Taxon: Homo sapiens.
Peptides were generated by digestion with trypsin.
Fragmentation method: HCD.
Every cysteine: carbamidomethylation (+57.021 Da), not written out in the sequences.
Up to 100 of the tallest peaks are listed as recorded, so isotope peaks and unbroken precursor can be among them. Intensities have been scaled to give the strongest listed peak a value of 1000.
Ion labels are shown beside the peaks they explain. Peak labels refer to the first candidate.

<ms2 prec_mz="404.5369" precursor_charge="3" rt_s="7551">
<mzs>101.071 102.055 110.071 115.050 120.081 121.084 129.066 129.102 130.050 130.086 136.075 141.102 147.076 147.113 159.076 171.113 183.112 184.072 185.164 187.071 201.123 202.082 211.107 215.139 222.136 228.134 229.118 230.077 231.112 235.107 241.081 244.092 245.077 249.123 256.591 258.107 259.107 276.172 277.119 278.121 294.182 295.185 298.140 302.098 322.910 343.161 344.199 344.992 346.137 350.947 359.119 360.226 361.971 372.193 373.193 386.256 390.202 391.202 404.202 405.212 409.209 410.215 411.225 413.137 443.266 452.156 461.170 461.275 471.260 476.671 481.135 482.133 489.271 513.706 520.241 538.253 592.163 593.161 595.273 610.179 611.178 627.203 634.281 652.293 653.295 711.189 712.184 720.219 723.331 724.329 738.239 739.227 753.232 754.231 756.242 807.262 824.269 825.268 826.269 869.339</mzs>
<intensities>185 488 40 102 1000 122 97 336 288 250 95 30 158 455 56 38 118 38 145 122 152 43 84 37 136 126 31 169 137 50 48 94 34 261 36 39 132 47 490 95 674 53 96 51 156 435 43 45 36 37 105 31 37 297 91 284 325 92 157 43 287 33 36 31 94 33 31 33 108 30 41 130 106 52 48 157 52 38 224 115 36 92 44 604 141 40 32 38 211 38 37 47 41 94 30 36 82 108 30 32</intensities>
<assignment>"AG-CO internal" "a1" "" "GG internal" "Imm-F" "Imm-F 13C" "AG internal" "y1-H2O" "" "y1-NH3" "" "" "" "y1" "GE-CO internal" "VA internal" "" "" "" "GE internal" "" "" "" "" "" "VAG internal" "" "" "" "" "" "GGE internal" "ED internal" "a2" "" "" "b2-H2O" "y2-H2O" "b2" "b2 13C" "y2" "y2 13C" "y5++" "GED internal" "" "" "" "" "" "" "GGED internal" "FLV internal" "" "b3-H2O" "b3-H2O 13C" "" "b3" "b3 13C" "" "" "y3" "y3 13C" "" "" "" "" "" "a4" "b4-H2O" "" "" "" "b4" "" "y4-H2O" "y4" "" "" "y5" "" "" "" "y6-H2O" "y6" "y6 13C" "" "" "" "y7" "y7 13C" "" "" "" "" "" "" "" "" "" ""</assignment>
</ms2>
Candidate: EFLVAGGEDFK
Confidence: confident
Molecular formula: C56H82N12O18
Mass error: +1.5 ppm
Protein match: Serine-threonine kinase receptor-associated protein (STRAP, Q9Y3F4)
Protein positions: 236-246
Neutral mass: 1210.589 Da
Residues whose order the peaks leave open: E1-F2